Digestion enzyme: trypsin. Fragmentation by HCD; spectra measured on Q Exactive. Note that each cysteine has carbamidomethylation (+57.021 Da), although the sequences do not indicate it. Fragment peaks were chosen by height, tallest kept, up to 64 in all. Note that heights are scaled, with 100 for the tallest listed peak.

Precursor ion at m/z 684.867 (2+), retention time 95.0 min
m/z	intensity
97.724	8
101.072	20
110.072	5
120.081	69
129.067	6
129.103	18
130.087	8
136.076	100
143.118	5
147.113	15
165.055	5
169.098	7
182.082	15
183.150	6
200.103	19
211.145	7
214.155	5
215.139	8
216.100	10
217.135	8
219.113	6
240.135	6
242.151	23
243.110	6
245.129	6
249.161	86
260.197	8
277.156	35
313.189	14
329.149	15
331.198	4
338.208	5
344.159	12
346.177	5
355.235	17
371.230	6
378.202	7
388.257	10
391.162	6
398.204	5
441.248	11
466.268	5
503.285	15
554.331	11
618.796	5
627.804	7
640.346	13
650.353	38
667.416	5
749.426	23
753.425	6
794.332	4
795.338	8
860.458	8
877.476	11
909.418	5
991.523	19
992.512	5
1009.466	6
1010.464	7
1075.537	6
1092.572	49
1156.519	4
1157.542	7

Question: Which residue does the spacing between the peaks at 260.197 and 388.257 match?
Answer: Subtraction gives 128.060, which matches the residue mass of glutamine (Q) (128.059).

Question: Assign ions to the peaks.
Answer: 147.11 y1, 260.20 y2, 388.26 y3, 503.29 y4, 650.35 y5, 749.43 y6, 877.48 y7, 991.52 y8, 1092.57 y9, 277.16 b2, 378.20 b3, 129.10 y1-H2O, 130.09 y1-NH3, 371.23 y3-NH3, 860.46 y7-NH3, 1075.54 y9-NH3, 249.16 a2, 214.16 QL-CO internal, 215.14 LT internal, 216.10 TN internal, 242.15 QL internal, 243.11 NQ internal, 344.16 TNQ internal, 391.16 FDQ internal, 101.07 imm Q, 120.08 imm F, 136.08 imm Y

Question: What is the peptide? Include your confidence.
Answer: YLTNQVFDQLK
Assignment confidence: secure, 99%

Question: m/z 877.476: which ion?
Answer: The peak at m/z 877.476 comes from y7, that is, the last 7 residues (QVFDQLK), charge 1+.

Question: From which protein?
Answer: Two-domain arginine kinase (I0FXI7), residues 34 to 44; number of other genes with the same peptide: 1.

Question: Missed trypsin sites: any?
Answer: Missed cleavages: none.

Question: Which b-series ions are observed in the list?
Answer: b2 and b3.